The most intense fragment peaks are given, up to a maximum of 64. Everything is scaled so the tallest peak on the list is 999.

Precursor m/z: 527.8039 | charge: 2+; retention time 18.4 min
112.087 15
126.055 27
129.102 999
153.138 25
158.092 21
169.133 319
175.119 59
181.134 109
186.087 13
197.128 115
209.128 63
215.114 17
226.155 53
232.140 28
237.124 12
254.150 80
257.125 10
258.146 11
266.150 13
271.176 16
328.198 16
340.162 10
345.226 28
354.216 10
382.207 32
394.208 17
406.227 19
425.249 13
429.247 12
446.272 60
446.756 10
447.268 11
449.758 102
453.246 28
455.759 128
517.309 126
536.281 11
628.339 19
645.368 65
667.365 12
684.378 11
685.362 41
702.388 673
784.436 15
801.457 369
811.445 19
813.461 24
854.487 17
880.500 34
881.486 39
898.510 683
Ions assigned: y1+ +R = 175.119, y2+ +G = 232.140, y3+ +L = 345.226, y4+ +T = 446.272, y5+ +A = 517.309, y6+ +Q = 645.368, y7+ +G = 702.388, y8+ +V = 801.457, y9+ +P = 898.510, y9++ = 449.758, b2+ +(cam)-VP = 254.150, y1-NH3+ = 158.092, y2-NH3+ = 215.114, y3-NH3+ = 328.198, y4-NH3+ = 429.247, y6-NH3+ = 628.339, y7-H2O+ = 684.378, y7-NH3+ = 685.362, y8-NH3+ = 784.436, y9-NH3+ = 881.486, a1+ = 129.102, a2+ = 226.155, int(PV-CO) = 169.133, int(GQ) = 186.087, int(PV) = 197.128, int(GQA) = 257.125, int(PVGQ) = 382.207, int(PVGQA) = 453.246, immonium R-NH3 = 112.087
Best candidate: (cam)-VPVGQATLGR (very likely)
PTMs: carbamidomethylation on the N-terminus | Mass error: +0.1 ppm | Backbone bonds with an ion: 9 of 9 | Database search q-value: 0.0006 | Neutral mass: 1053.593 Da

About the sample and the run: Taxon: Methylomonas sp. Experimental condition: strain: DH-1; material: cells; medium: nitrate mineral salts medium with 20% methane. Protease used: trypsin. Fragmentation by HCD; spectra measured on Q Exactive Plus.